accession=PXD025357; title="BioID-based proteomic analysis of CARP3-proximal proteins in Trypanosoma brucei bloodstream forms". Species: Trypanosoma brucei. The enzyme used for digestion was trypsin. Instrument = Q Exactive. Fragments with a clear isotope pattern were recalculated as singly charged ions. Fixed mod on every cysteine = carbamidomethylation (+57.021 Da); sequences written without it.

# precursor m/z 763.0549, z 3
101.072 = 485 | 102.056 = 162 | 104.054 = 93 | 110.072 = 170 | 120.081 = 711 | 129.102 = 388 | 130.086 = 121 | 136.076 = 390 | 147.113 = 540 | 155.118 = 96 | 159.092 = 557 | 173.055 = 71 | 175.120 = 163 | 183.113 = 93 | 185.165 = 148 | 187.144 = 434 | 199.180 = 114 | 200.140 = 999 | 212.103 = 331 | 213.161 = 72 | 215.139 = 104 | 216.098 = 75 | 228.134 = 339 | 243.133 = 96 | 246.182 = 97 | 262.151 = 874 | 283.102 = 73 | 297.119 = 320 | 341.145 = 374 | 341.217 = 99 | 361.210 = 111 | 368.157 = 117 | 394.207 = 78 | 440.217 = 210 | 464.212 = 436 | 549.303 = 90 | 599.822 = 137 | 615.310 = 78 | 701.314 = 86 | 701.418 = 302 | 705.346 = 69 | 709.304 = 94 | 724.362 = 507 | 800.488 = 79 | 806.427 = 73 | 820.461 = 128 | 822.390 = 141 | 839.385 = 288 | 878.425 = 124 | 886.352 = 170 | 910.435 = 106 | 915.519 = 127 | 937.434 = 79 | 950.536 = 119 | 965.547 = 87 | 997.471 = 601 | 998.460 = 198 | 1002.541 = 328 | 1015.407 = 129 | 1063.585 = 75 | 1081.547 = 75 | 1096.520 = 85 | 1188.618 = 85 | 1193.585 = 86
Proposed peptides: {"ETQVETPNVTWSDVGGLLDVK": "90%"}
Modified residues: none
Formula: C100H159N25O36
Monoisotopic mass: 2286.1380 Da
Error: +2.1 ppm
Matched intensity: 33%
Bond coverage: 9 of 20
From protein: Valosin-containing protein homolog (Tb10.70.1190, Q38B27)
Observed mass: 2286.143 Da
Residues whose order the peaks leave open: E1-V9, G15-L18
Fragment matches: imm(W) = 159.092, y1 = 147.113, imm(Q) = 101.072, y1-H2O = 129.102, b3-H2O = 341.145, int GGL = 228.134, y10 = 1002.541, y7 = 701.418, b4-H2O = 440.217, b9 = 998.460, a1 = 102.056, y9 = 915.519, y1-NH3 = 130.086, y3 = 361.210, int GGLL = 341.217, y2 = 246.182, y11 = 1188.618, y8 = 800.488